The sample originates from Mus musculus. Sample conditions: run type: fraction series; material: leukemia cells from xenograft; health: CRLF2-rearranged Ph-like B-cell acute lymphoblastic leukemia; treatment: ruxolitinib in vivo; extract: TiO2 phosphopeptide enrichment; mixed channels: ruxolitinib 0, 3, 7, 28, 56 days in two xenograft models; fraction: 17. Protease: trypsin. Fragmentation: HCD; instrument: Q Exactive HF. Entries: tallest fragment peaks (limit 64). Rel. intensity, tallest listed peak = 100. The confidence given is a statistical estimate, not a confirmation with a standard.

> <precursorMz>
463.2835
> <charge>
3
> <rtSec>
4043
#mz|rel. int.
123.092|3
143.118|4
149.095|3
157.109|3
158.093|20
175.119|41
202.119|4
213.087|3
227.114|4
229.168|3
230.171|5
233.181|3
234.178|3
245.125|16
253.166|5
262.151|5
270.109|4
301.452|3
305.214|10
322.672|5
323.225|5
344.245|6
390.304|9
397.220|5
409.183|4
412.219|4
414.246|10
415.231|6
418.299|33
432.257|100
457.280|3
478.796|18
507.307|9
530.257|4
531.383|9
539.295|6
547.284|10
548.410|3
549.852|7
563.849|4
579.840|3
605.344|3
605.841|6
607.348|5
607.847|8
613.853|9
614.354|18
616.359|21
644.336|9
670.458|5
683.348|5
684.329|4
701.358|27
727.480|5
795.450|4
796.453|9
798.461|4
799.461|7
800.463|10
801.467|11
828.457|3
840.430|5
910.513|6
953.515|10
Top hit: (+304.21)-ILRGPDGLSR - 0.99
Modifications: a TMTpro tag on the N-terminus
Chemical formula: C54[13C]7H107N17[15N]2O17
Theoretical neutral mass: 1386.8268 Da
Bond coverage: 9 of 9
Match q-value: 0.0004
Measured neutral mass: 1386.829 Da
Order not shown by the fragments: none
Peak annotations: y(1)-H2O (157.109), y(1)-NH3 (158.093), y(1) (175.119), int(PD) (213.087), y(2)-NH3 (245.125), y(2) (262.151), int(GPD) (270.109), intact tag (305.214), y(6)++ (322.672), b(3)++ (344.245), a(1) (390.304), y(4)-H2O (414.246), y(4)-NH3 (415.231), b(1) (418.299), y(4) (432.257), prec-H2O+++ (457.280), b(6)++ (478.796), b(7)++ (507.307), y(5)-NH3 (530.257), b(2) (531.383), y(5) (547.284), b(8)++ (563.849), y(6) (644.336), b(3)-NH3 (670.458), y(7)-H2O (683.348), y(7)-NH3 (684.329), y(7) (701.358), b(4)-NH3 (727.480), y(8)-NH3 (840.430), y(9)-NH3 (953.515)